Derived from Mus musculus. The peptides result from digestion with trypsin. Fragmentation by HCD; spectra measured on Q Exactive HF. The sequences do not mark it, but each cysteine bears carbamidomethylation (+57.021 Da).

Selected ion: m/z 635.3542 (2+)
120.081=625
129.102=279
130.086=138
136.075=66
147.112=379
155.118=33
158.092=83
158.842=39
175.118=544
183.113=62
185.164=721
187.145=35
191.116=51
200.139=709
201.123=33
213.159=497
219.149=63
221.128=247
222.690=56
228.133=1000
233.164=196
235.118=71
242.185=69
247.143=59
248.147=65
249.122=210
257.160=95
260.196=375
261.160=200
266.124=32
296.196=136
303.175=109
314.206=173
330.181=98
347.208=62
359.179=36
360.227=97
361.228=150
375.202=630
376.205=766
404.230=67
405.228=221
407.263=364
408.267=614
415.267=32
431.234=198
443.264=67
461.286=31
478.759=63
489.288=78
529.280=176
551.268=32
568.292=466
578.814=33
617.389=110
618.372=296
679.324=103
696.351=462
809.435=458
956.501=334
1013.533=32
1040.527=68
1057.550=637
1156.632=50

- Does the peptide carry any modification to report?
  No, there is none to report.

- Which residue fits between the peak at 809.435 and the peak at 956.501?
  Difference 147.066, in line with phenylalanine (F) (residue mass 147.068).

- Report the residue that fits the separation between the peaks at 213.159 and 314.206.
  The gap amounts to 101.047; the matching residue is threonine (T) at residue mass 101.048.

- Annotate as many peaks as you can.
  y_1 at 175.118, y_2 at 303.175, y_3 at 431.234, y_4 at 568.292, y_5 at 696.351, y_6 at 809.435, y_7 at 956.501, y_7^2 at 478.759, y_8 at 1057.550, y_8^2 at 529.280, y_9^2 at 578.814, b_2 at 213.159, b_3 at 314.206, y_1-NH3 at 158.092, y_4-NH3 at 551.268, y_5-NH3 at 679.324, y_8-NH3 at 1040.527, b_3-H2O at 296.196, b_4-H2O at 443.264, a_2 at 185.164, int. VT-H2O at 183.113, int. VT at 201.123, int. TF-CO at 221.128, int. FL-CO at 233.164, int. TF at 249.122, int. FL at 261.160, int. QH at 266.124, Imm-F at 120.081

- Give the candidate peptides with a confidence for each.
  LVTFLQHQQR
Certainty: almost certain
Could also be: n/a

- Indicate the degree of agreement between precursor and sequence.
  The computed m/z is 635.3568; the error is therefore -4.0 ppm.

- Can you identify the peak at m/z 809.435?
  The peak at m/z 809.435 comes from y_6, that is, the last 6 residues (LQHQQR), charge 1+.

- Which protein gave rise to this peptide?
  1-phosphatidylinositol 4,5-bisphosphate phosphodiesterase delta-1 (Plcd1, Q8R3B1), residues 233 to 242.